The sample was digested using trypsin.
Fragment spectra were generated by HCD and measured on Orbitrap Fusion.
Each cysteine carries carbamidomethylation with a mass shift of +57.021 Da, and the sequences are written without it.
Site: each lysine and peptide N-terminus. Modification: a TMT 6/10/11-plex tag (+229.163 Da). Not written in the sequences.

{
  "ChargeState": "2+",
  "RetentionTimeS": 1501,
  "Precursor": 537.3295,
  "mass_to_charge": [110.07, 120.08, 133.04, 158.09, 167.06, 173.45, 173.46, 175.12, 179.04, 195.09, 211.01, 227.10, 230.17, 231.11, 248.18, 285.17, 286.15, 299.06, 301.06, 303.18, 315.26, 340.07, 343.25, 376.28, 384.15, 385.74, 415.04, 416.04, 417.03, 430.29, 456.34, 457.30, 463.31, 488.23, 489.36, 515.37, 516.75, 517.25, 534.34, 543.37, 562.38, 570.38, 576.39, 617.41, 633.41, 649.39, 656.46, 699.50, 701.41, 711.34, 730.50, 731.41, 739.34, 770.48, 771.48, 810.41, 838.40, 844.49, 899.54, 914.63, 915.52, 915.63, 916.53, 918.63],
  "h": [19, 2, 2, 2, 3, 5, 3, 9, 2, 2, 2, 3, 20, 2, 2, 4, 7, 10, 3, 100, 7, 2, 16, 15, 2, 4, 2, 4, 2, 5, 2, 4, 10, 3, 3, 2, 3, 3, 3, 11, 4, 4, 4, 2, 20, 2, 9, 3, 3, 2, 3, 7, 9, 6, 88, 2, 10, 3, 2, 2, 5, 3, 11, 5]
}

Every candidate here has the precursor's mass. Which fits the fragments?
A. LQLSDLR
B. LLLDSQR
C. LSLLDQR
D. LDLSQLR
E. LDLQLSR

C (LSLLDQR).

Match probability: 0.95
Assignments:
m/z 175.12: y1+
m/z 303.18: y2+
m/z 731.41: y6+
m/z 343.25: b1+
m/z 430.29: b2+
m/z 543.37: b3+
m/z 656.46: b4+
m/z 771.48: b5+
m/z 899.54: b6+
m/z 158.09: y1-NH3+
m/z 285.17: y2-H2O+
m/z 286.15: y2-NH3+
m/z 315.26: a1+
m/z 515.37: a3+
m/z 230.17: intact tag